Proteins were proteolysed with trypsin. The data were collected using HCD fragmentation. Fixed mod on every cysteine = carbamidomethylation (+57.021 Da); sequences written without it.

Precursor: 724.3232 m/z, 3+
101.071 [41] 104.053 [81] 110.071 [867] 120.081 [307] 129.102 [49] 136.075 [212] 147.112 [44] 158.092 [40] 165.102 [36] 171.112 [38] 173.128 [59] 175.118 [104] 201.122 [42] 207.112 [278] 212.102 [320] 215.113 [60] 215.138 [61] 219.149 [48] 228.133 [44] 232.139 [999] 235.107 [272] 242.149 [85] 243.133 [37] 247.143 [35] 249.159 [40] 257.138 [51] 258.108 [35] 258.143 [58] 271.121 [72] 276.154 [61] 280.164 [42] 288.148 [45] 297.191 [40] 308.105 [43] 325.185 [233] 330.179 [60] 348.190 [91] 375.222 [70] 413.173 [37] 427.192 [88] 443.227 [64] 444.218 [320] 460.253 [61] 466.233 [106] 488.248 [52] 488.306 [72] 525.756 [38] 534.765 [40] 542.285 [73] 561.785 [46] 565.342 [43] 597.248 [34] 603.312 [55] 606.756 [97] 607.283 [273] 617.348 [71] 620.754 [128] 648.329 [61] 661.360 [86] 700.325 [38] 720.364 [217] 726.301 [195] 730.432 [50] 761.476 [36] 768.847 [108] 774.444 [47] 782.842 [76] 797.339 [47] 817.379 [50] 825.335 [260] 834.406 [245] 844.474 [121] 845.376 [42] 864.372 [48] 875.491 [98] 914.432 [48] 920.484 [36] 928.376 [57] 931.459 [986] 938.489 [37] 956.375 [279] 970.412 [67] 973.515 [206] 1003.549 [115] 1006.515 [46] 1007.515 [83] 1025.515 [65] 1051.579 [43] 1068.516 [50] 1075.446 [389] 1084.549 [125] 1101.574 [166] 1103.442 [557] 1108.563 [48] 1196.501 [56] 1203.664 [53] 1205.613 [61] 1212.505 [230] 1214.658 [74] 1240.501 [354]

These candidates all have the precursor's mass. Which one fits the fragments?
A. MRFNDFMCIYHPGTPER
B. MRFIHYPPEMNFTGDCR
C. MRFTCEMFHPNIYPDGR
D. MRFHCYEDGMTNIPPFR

Option C: MRFTCEMFHPNIYPDGR. In terms of matched b and y ions, the counts are 2 for A, 2 for B, 21 for C and 4 for D.

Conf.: 0.99
Annotation:
m/z 175.118: y1 +R
m/z 232.139: y2 +G
m/z 444.218: y4 +PD
m/z 607.283: y5 +Y
m/z 720.364: y6 +I
m/z 834.406: y7 +N
m/z 931.459: y8 +P
m/z 466.233: y8^2+
m/z 1068.516: y9 +H
m/z 534.765: y9^2+
m/z 288.148: b2 +MR
m/z 825.335: b6
m/z 413.173: b6^2+
m/z 956.375: b7 +M
m/z 1103.442: b8 +F
m/z 1240.501: b9 +H
m/z 620.754: b9^2+
m/z 726.301: b11^2+ +PN
m/z 782.842: b12^2+ +I
m/z 864.372: b13^2+ +Y
m/z 970.412: b15^2+ +PD
m/z 158.092: y1-NH3
m/z 215.113: y2-NH3
m/z 427.192: y4-NH3
m/z 817.379: y7-NH3
m/z 914.432: y8-NH3
m/z 525.756: y9-H2O^2+
m/z 271.121: b2-NH3
m/z 797.339: a6
m/z 928.376: a7
m/z 1075.446: a8
m/z 1212.505: a9
m/z 212.102: internal PN
m/z 228.133: internal NI
m/z 325.185: internal PNI
m/z 488.248: internal PNIY
m/z 700.325: internal PNIYPD
m/z 104.053: M immonium
m/z 110.071: H immonium
m/z 120.081: F immonium
m/z 136.075: Y immonium